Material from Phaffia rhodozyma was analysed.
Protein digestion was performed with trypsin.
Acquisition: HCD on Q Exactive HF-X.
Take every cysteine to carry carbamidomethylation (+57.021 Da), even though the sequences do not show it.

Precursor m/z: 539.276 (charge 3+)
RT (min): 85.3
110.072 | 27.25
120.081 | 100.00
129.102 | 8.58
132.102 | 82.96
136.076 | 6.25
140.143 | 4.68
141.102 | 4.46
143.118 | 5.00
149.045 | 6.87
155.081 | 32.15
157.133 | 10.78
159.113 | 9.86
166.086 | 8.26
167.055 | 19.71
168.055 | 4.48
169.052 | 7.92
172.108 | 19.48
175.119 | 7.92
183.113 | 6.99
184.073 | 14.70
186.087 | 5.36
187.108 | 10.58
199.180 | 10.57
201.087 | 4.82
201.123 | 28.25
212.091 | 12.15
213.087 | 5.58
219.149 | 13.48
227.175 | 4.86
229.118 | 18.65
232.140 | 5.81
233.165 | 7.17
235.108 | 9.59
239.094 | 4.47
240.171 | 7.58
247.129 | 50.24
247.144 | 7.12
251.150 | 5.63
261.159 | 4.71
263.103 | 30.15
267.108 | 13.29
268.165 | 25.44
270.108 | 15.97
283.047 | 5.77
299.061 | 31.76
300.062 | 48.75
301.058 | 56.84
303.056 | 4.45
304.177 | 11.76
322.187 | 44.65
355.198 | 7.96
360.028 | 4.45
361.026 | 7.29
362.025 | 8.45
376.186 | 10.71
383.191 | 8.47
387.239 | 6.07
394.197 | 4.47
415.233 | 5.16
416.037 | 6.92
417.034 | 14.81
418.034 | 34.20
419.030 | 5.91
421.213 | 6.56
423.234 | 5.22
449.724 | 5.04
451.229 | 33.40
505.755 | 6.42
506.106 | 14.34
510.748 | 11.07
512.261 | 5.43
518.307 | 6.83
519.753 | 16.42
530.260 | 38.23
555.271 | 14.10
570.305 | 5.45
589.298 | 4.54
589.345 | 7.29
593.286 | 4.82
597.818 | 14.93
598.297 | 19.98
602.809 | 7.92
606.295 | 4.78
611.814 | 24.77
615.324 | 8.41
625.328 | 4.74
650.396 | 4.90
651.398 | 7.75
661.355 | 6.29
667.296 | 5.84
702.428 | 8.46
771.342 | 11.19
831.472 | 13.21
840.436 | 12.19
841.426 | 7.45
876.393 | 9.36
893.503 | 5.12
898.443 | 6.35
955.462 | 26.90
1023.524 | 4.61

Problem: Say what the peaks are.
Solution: 132.102 y1; 247.129 y2; 394.197 y3; 661.355 y6; 322.187 b3; 451.229 b4; 598.297 b5; 840.436 b6; 955.462 b7; 555.271 b9(2+); 611.814 b10(2+); 229.118 y2-H2O; 376.186 y3-H2O; 304.177 b3-H2O; 602.809 b10-H2O(2+); 157.133 a2; 423.234 a4; 570.305 a5; 268.165 int. PGL; 270.108 int. DPG; 383.191 int. DPGL; 415.233 int. PGLF; 530.260 int. PGLFD; 110.072 immonium H; 120.081 immonium F

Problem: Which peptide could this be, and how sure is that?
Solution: ALHEFK[GG]DPGLFDL (almost certain, 99%)
Another precursor seems to contribute: VFEIAPVFR [z=2] - 175.119 y1; 247.144 b2; 518.307 y4; 589.345 y5; 702.428 y6; 831.472 y7